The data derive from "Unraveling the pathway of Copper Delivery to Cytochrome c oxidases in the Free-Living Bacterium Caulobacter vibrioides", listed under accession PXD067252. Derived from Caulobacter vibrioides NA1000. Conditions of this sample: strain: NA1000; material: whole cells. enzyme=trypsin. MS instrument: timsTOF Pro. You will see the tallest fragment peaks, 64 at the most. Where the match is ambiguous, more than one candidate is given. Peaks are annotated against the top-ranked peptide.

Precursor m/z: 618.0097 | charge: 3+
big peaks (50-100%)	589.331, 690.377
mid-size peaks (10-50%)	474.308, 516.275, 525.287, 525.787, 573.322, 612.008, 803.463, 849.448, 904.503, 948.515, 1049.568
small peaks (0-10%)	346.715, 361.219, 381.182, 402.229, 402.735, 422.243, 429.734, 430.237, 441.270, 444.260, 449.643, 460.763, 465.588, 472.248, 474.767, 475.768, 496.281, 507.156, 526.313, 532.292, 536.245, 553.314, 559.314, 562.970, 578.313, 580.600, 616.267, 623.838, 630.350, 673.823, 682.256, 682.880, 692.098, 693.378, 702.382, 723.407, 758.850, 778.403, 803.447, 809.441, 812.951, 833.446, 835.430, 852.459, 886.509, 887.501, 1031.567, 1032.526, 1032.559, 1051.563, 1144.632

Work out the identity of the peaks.
361.219 y(3), 474.308 y(4), 589.331 y(5), 690.377 y(6), 803.463 y(7), 402.229 y(7)(2+), 904.503 y(8), 441.270 b(4), 778.403 b(7), 849.448 b(8), 948.515 b(9), 474.767 b(9)(2+), 1049.568 b(10), 525.287 b(10)(2+), 886.509 y(8)-H2O, 803.447 y(15)-H2O(2+), 1031.567 b(10)-H2O, 516.275 b(10)-H2O(2+), 1144.632 b(11)-H2O, 612.008 parent-H2O(3+), 525.787 b(10)(2+) 13C

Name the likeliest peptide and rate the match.
1. LDLVHAEAVTLTDLVSR 99%

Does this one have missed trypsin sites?
None present.

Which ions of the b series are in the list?
b4, b7, b8, b9 and b10.

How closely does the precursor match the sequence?
Against the calculated m/z of 618.0107, the error is -1.6 ppm.